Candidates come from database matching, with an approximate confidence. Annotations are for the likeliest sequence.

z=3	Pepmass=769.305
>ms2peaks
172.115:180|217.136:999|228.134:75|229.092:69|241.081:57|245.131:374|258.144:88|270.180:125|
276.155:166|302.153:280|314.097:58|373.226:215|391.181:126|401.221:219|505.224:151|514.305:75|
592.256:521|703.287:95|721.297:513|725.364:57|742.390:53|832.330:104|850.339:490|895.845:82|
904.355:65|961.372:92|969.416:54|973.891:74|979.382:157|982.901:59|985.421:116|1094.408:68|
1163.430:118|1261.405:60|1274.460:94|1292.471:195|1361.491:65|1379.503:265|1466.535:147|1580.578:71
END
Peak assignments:
276.155,y2 +EK
391.181,y3 +D
505.224,y4 +N
592.256,y5 +S
721.297,y6 +E
850.339,y7 +E
979.382,y8 +E
1094.408,y9 +D
1261.405,y10 +S[Phospho]
245.131,b2 +MI
302.153,b3 +G
401.221,b4 +V
514.305,b5 +L
742.390,b7 +NN
258.144,y2-H2O
703.287,y6-H2O
832.330,y7-H2O
961.372,y8-H2O
1163.430,y10-H3PO4
1292.471,y11-H3PO4
1379.503,y12-H3PO4
1466.535,y13-H3PO4
1580.578,y14-H3PO4
904.355,y16-H3PO4++
725.364,b7-NH3
217.136,a2
373.226,a4
228.134,internal LN
229.092,internal NN
270.180,internal IGV
Best candidate: MIGVLNNSSES[Phospho]DEEESNDEK - fair or MIGVLNNSS[Phospho]ESDEEESNDEK - speculative
These differ only in where the modification sits.
Precursor neutral mass: 2304.893 Da

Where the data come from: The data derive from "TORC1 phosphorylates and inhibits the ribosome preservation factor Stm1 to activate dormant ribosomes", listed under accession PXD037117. Species in the dataset: Saccharomyces cerevisiae and Homo sapiens. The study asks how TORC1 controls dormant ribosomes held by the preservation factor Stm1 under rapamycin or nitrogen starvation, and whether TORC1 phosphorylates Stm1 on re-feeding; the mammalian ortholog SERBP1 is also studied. Experimental condition: extract: phosphopeptides (Fe(III)-IMAC enrichment). Run on Orbitrap Fusion Lumos.